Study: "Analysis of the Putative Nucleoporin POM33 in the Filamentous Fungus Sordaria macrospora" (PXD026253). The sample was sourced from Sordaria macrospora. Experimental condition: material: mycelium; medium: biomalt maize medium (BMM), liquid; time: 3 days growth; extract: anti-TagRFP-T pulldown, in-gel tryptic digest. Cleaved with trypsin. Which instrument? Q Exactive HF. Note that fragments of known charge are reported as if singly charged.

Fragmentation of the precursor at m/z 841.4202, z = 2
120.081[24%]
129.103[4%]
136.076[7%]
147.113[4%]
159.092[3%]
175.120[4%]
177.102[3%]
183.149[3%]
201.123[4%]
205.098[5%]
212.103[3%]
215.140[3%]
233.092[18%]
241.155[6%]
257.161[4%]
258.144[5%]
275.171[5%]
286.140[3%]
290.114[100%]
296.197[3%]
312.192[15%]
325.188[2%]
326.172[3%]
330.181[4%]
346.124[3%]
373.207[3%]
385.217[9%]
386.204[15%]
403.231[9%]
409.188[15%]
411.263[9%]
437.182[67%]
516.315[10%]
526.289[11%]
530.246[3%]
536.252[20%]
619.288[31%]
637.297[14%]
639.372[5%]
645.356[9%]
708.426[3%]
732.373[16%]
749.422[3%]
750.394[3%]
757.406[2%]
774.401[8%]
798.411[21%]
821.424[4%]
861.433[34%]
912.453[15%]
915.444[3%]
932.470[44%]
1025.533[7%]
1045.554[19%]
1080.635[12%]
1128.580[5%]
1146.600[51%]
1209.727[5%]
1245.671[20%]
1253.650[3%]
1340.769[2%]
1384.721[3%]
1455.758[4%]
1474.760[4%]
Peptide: [Formyl]-GFGFVTLASEELQQK
Estimated confidence: probable
Competing matches: none in contention
Mods: formylation on the N-terminus
Formula: C76H116N18O25
Intensity explained: 76%
Cleavages seen: 13 of 14
Protein match: RRM domain-containing protein (SMACR_04785, A0A8S9A4D6)
Residues: 285-299
Taxon: Sordaria macrospora
Precursor neutral mass: 1680.826 Da
Peak labels: 290.114 b3, 437.182 b4, 1146.600 y10, 932.470 y8, 861.433 y7, 619.288 b6-H2O, 120.081 imm. F, 536.252 b5, 1245.671 y11, 1045.554 y9, 233.092 b2, 732.373 b7-H2O, 409.188 a4, 386.204 y3-NH3, 637.297 b6, 516.315 y4, 385.217 y3-H2O, 403.231 y3, 645.356 y5, 774.401 y6, 258.144 y2-NH3, 275.171 y2, 205.098 a2, 257.161 y2-H2O, 821.424 b8, 201.123 int VT, 147.113 y1, 129.103 y1-H2O, 215.140 int TL, 346.124 int SEE, 373.207 int TLAS, 915.444 y8-NH3